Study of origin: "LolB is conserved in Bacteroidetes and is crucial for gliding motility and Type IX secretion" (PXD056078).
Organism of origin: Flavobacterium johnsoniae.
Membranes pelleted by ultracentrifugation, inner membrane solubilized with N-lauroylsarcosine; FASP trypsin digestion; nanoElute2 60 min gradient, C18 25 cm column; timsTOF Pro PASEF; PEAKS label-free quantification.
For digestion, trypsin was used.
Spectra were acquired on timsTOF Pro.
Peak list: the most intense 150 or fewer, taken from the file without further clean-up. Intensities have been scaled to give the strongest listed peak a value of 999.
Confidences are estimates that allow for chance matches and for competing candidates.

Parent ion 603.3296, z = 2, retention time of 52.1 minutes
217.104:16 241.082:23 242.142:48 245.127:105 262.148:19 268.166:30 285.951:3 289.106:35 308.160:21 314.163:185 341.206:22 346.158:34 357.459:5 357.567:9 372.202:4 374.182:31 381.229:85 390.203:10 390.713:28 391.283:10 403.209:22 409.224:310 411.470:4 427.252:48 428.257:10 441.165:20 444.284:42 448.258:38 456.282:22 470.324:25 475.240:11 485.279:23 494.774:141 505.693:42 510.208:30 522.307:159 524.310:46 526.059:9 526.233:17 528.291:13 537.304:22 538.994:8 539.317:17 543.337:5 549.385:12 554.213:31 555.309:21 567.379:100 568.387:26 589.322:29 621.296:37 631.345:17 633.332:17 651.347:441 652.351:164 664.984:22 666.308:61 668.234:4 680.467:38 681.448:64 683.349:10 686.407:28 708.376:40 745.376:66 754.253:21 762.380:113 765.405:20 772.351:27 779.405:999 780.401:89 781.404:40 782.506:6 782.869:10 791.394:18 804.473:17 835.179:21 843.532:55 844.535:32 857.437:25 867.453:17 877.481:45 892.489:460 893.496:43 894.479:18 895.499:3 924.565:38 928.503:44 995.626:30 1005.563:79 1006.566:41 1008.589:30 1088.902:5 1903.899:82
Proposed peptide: EALLQELFSR - high, 99%
PTMs: none
Chemical formula: C54H88N14O17
Precursor mass error: -0.4 ppm
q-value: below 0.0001
Order taken from the database: E1-A2, S9-R10
Matched peaks: 245.13 (y2-NH3), 262.15 (y2), 390.20 (y6^2), 409.22 (y3), 427.25 (b4), 428.26 (b4 iso1), 494.77 (y8-NH3^2), 522.31 (y4), 537.30 (b5-H2O), 555.31 (b5), 633.33 (y5-H2O), 651.35 (y5), 652.35 (y5 iso1), 762.38 (y6-NH3), 779.41 (y6), 892.49 (y7), 893.50 (y7 iso1), 1005.56 (y8), 1006.57 (y8 iso1)